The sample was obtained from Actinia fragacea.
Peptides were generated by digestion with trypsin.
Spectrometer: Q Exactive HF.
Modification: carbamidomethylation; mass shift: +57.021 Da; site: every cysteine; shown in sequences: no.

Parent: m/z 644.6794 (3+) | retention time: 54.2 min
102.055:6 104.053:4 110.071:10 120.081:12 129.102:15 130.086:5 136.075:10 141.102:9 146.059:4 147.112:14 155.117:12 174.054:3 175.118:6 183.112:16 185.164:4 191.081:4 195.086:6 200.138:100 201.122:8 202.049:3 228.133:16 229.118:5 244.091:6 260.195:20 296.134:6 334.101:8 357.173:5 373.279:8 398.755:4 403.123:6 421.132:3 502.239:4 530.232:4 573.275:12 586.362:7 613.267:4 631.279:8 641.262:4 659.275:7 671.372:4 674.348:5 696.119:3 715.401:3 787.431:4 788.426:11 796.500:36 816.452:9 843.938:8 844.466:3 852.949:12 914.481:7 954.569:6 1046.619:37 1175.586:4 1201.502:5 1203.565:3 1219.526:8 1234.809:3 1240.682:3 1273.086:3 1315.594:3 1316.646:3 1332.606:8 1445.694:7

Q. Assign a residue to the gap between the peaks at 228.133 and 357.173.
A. Gap of 129.040 observed, consistent with residue mass 129.043 for glutamate (E).

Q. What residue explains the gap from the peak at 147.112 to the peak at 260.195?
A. Spacing 113.083 -> leucine or isoleucine (L/I), residue mass 113.084.

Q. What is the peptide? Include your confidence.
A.
1. NIESFTGHPVNSYLIIK (secure, 99%)

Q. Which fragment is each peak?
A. 200.138 a2, 1046.619 y9, 260.195 y2, 228.133 b2, 129.102 y1-H2O, 147.112 y1, 852.949 y15(2+), 120.081 immonium F, 788.426 y14(2+), 136.075 immonium Y, 110.071 immonium H, 843.938 y15-H2O(2+), 373.279 y3, 102.055 immonium E, 296.134 TGH internal, 195.086 GH internal, 130.086 y1-NH3, 674.348 PVNSYL internal, 357.173 b3, 671.372 y12(2+)

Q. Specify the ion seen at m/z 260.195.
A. m/z 260.195 is assigned as y2, that is, the last 2 residues (IK), charge 1+.

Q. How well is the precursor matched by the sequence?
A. Calc. m/z 644.6790, error +0.6 ppm.

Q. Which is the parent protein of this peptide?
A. procollagen-proline 4-dioxygenase (LOC116299395, A0A6P8IE07, Actinia tenebrosa), residues 77 to 93.

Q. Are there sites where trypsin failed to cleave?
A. Missed sites: 0.